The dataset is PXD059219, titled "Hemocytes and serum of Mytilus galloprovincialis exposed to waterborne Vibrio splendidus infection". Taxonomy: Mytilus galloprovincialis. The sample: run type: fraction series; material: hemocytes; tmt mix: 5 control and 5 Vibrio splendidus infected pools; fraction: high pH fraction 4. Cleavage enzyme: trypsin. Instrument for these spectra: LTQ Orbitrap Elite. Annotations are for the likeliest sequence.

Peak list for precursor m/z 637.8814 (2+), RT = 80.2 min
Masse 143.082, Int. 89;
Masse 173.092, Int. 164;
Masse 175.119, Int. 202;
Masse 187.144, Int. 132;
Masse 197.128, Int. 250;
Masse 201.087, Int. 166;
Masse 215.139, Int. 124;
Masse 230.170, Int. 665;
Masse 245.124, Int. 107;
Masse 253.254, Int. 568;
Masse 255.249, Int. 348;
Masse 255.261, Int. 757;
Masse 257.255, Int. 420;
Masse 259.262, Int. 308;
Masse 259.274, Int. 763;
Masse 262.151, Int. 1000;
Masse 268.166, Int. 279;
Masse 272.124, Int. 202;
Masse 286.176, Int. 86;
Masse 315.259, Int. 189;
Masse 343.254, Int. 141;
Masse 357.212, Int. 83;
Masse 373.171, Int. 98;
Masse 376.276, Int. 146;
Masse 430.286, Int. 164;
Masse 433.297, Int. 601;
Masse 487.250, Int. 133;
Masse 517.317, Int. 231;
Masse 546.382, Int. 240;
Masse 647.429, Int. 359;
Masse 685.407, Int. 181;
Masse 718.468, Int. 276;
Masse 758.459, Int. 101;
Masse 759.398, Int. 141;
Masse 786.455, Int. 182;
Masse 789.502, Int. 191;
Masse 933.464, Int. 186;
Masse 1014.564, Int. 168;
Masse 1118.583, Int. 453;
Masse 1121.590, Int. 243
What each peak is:
- a2, 187.144
- b2-H2O, 197.128
- b2, 215.139
- intact tag, 230.170
- b3-H2O, 268.166
- int AAE, 272.124
- b3, 286.176
- b4, 357.212
- int TAAE, 373.171
- y1, 376.276
- y2, 433.297
- y3, 546.382
- y4, 647.429
- y5, 718.468
- y6, 789.502
Call: ITAAEAATIGK(+229.16)
Match confidence: firm, 99%
Modifications: a TMT 6/10/11-plex tag on K11
Monoisotopic mass: 1273.7445 Da
Intensity explained: 34%
Bonds covered: 9 of 10
Species: Mytilus galloprovincialis
Measured neutral mass: 1273.748 Da